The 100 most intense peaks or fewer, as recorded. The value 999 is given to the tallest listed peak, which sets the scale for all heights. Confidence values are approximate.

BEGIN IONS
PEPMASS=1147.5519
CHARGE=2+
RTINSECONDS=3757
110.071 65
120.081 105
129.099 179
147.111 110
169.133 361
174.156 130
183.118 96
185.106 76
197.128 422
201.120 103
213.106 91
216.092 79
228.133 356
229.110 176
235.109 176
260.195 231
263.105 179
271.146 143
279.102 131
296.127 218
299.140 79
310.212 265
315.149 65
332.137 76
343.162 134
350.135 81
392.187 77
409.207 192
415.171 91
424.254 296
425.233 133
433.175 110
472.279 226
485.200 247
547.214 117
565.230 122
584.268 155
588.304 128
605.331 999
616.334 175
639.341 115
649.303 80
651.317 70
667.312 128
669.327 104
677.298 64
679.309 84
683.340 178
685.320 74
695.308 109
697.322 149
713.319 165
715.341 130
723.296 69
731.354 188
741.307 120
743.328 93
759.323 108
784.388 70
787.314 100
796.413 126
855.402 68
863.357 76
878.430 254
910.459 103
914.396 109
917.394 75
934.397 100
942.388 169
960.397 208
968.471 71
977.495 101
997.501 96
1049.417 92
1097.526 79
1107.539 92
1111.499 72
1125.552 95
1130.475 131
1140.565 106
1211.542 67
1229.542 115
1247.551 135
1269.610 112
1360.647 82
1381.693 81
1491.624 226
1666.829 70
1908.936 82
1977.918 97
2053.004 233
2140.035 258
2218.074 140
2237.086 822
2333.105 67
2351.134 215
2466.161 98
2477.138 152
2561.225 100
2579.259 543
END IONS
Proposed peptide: DFSTNPNSADVVLNSQPVLNY [near certain, 99%]
Mods: none; Elemental formula: C100H152N26O36; Mass error: +1.3 ppm; Intensity explained: 28%; Backbone bonds with an ion: 11 of 20; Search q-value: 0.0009
Interpreted peaks:
mz,ion
120.081,Imm-F
235.109,a2
263.105,b2
279.102,y2-NH3
296.127,y2
310.212,int PVL
350.135,b3
392.187,y3-NH3
409.207,y3
424.254,int PVLN
433.175,b4-H2O
485.200,int PNSAD
547.214,b5-H2O
565.230,b5
584.268,int PNSADV
588.304,y5-NH3
605.331,y5
863.357,b8
934.397,b9
1049.417,b10
1130.475,b11-H2O
1229.542,b12-H2O
1247.551,b12
1360.647,b13

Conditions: For digestion, trypsin was used.